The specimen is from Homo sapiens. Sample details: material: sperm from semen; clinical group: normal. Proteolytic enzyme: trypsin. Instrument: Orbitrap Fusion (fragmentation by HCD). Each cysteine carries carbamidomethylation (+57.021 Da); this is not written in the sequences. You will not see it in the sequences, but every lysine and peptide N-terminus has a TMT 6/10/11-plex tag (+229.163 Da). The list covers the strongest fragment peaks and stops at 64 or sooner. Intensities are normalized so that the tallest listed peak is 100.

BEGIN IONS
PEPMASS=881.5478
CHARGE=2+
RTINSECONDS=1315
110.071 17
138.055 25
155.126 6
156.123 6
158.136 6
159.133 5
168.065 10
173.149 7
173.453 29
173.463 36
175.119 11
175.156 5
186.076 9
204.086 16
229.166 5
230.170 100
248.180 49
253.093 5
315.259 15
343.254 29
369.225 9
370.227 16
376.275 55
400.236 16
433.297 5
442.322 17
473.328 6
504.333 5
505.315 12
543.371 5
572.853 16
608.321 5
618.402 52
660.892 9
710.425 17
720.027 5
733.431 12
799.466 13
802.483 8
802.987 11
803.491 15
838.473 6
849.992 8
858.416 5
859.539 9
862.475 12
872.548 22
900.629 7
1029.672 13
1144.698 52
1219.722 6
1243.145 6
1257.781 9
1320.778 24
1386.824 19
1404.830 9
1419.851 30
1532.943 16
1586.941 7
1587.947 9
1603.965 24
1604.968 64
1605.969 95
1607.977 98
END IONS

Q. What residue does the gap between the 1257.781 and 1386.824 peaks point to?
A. Difference 129.043, in line with glutamate (E) (residue mass 129.043).

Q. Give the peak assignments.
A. 376.275 (y1); 505.315 (y2); 618.402 (y3); 733.431 (y4); 862.475 (y5); 1219.722 (y6); 1320.778 (y7); 660.892 (y7 2+); 1419.851 (y8); 710.425 (y8 2+); 343.254 (b1); 442.322 (b2); 543.371 (b3); 900.629 (b4); 1029.672 (b5); 1144.698 (b6); 572.853 (b6 2+); 1257.781 (b7); 1386.824 (b8); 315.259 (a1); 872.548 (prec-H2O 2+); 230.170 (tag ion)

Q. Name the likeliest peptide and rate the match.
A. IVTKEDLEK, probability 0.99

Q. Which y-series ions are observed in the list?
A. y1, y2, y3, y4, y5, y6, y7 and y8.

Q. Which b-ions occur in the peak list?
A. b1, b2, b3, b4, b5, b6, b7 and b8.